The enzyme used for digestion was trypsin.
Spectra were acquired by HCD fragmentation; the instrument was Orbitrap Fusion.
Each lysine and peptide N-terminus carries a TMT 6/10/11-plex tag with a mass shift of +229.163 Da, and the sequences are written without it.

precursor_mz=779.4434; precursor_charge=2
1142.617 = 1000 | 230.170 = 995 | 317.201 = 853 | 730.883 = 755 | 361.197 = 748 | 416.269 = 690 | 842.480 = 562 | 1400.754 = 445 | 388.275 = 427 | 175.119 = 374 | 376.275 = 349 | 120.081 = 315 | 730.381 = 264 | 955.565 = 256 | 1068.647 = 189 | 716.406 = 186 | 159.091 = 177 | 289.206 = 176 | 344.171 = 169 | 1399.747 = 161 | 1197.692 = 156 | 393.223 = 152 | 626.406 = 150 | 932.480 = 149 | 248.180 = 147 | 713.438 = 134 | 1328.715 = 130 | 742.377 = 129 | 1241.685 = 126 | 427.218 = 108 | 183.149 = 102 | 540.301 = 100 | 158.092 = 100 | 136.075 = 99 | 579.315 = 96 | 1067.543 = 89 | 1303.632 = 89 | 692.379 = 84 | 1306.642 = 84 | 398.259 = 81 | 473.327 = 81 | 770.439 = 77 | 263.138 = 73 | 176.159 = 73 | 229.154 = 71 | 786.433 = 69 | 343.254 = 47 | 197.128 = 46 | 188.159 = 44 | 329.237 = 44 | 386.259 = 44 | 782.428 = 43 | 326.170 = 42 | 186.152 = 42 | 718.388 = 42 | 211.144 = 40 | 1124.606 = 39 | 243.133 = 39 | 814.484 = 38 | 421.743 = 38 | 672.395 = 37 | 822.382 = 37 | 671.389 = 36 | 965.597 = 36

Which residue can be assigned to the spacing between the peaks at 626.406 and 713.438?
It works out to 87.032, which fits serine (S) (residue mass 87.032).

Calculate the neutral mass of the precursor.
By the relation M = (m/z − 1.00728) × 2, M is 1556.872 Da.

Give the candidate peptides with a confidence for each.
#1 SVPLSELLEWR (confidence 99%)

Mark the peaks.
158.092,y1-NH3
159.091,imm W
175.119,y1
183.149,PL-CO internal
197.128,VP internal
211.144,PL internal
230.170,intact tag
243.133,EL internal
289.206,a1
317.201,b1
344.171,y2-NH3
361.197,y2
388.275,a2
398.259,b2-H2O
416.269,b2
427.218,PLSE internal
540.301,PLSEL internal
626.406,b4
713.438,b5
716.406,y5
770.439,prec-H2O 2+
814.484,a6
842.480,b6
932.480,y7
955.565,b7
1068.647,b8
1124.606,y9-H2O
1142.617,y9
1197.692,b9
1241.685,y10

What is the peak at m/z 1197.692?
It is b9 at m/z 1197.692: the first 9 residues (SVPLSELLE), charge 1+.

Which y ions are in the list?
y1, y2, y5, y7, y9 and y10.

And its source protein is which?
Midasin (Dmel\CG13185, A8DYB0), residues 3159 to 3169.

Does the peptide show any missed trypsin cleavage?
It has none.